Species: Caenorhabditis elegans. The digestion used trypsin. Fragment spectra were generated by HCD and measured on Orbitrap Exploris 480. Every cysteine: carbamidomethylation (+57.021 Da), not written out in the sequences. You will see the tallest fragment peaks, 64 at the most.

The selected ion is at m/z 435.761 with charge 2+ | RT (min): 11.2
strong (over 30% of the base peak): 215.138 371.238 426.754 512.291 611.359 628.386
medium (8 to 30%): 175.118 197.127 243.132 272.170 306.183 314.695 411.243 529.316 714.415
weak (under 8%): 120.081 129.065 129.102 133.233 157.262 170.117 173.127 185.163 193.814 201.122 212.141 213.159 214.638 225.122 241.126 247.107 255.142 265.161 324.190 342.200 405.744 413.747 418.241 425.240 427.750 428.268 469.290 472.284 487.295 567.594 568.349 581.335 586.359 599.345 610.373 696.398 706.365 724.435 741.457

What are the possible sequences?
#1 EIVTRPR (prob. 0.99)

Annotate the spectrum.
175.118 is y1, 272.170 is y2, 428.268 is y3, 529.316 is y4, 265.161 is y4^2+, 628.386 is y5, 314.695 is y5^2+, 371.238 is y6^2+, 243.132 is b2, 342.200 is b3, 599.345 is b5, 696.398 is b6, 255.142 is y2-NH3, 411.243 is y3-NH3, 512.291 is y4-NH3, 610.373 is y5-H2O, 611.359 is y5-NH3, 306.183 is y5-NH3^2+, 724.435 is y6-NH3, 225.122 is b2-H2O, 324.190 is b3-H2O, 425.240 is b4-H2O, 581.335 is b5-H2O, 215.138 is a2, 426.754 is p-H2O^2+, 173.127 is int VT-CO, 185.163 is int IV-CO, 201.122 is int VT, 213.159 is int IV